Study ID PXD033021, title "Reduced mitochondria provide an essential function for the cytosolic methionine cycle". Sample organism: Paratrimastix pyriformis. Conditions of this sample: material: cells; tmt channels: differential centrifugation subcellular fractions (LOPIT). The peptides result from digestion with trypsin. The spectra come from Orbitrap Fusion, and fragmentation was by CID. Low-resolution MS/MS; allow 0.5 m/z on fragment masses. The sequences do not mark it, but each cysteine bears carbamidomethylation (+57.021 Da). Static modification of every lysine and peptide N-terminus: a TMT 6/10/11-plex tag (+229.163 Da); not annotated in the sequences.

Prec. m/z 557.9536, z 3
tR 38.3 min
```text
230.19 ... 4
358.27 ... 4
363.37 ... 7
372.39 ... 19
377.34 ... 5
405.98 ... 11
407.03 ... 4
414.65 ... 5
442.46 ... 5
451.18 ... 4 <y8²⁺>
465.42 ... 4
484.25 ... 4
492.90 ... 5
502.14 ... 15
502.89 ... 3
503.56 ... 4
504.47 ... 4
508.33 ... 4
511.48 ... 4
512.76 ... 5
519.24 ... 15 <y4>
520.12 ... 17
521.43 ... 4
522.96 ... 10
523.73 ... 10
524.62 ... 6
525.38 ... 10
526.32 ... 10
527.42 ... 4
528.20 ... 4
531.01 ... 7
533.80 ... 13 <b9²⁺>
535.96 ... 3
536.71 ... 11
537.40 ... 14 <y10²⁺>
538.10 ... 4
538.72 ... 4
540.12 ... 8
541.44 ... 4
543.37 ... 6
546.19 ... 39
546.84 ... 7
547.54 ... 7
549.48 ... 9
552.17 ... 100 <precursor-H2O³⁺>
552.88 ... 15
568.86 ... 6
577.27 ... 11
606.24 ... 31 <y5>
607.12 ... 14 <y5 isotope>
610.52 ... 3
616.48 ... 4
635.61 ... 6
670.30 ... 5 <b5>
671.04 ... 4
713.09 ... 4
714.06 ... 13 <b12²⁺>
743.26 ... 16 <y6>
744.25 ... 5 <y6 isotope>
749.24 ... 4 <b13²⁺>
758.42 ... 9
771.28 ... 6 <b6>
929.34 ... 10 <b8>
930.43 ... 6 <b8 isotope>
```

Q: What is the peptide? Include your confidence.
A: QGSPATGTHSLCAR
Confidence in the match: 99%